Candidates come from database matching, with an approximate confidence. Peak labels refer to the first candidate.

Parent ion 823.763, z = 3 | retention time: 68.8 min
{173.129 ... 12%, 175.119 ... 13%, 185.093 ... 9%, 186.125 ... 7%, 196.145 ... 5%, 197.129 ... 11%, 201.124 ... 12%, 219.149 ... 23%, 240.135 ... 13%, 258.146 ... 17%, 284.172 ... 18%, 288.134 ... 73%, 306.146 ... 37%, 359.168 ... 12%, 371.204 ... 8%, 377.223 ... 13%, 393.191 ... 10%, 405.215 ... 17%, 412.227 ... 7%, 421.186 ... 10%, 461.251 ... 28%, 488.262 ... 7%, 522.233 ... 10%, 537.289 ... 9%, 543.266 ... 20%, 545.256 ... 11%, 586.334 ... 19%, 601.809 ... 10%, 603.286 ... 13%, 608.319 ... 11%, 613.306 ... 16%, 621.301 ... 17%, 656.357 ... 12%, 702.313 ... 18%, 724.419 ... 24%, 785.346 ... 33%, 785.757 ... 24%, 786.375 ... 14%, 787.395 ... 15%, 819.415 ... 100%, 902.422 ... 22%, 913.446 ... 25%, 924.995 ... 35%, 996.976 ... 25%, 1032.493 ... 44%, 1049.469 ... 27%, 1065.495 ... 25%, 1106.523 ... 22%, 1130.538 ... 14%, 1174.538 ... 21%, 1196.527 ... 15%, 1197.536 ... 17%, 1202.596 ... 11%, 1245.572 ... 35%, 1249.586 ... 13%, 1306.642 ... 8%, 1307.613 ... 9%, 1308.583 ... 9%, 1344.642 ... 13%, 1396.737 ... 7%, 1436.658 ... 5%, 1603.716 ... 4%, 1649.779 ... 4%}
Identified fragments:
- y3, 371.204
- y6, 613.306
- y8, 785.346
- y9, 913.446
- y13, 1396.737
- y17²⁺, 924.995
- b4, 421.186
- b5, 522.233
- b6, 621.301
- b10²⁺, 537.289
- b11, 1202.596
- b11²⁺, 601.809
- b6-H2O, 603.286
- a2, 185.093
- a4, 393.191
Possible sequences:
1) DPAHTVPELIELLQKGDGNAHSK (very likely, 90%)
Mods: none
Formula: C107H173N31O36
Theoretical neutral mass: 2468.2660 Da
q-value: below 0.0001
From protein: Pumilio homolog 3 (Pum3, Q8BKS9)
Location: 449-471
Organism: Mus musculus
Observed mass: 2468.267 Da

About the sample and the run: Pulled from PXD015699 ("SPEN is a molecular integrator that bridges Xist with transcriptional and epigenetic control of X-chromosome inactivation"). Taxon: Mus musculus. Recorded for this sample: material: nuclear extract; extract: GFP-trap immunoprecipitate. Proteolytic enzyme: trypsin. Instrument used: Q Exactive HF-X. Fragmentation used: HCD.